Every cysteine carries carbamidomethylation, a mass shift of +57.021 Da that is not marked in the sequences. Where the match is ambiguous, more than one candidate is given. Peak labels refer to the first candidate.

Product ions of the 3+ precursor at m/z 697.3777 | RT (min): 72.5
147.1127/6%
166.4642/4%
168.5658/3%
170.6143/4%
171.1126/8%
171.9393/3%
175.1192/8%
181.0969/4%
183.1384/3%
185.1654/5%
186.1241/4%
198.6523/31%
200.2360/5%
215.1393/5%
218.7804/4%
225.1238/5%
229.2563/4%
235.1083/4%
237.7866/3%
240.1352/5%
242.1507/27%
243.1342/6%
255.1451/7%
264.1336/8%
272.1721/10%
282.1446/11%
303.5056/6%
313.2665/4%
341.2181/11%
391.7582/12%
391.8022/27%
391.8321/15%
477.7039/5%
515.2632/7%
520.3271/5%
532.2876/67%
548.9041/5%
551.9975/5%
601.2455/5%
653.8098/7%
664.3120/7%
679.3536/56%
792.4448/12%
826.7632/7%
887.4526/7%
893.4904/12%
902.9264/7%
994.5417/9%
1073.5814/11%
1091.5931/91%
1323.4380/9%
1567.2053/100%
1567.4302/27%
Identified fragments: 175.1192 -> y1, 215.1393 -> TL internal, 225.1238 -> b2-NH3, 242.1507 -> b2, 243.1342 -> LE internal, 255.1451 -> y2-NH3, 272.1721 -> y2, 341.2181 -> b3, 515.2632 -> y4-NH3, 532.2876 -> y4, 679.3536 -> y5, 792.4448 -> y6, 893.4904 -> y7, 994.5417 -> y8, 1073.5814 -> y9-H2O, 1091.5931 -> y9
Plausible peptides:
#1 IQVLESSELPTTLFPYPR: near certain, 99%
Mods: none; Molecular formula: C97H152N22O29; Calculated monoisotopic mass: 2089.1096 Da; Matched intensity: 47%; Cleavages seen: 10 of 17; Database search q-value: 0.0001; Precursor neutral mass: 2089.111 Da

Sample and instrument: Organism: Schistosoma mansoni. The study maps the proteins of the esophagus and gut of adult Schistosoma mansoni to find vaccine candidates targeted by protective immunity. Dissected esophageal fragments and male heads were compared by shotgun proteomics with the posterior third of the male body, used as a reference proteome for relative quantification. Sample conditions: material: esophageal fragment; time: adult, 45 days after mouse infection. Digestion was done with trypsin.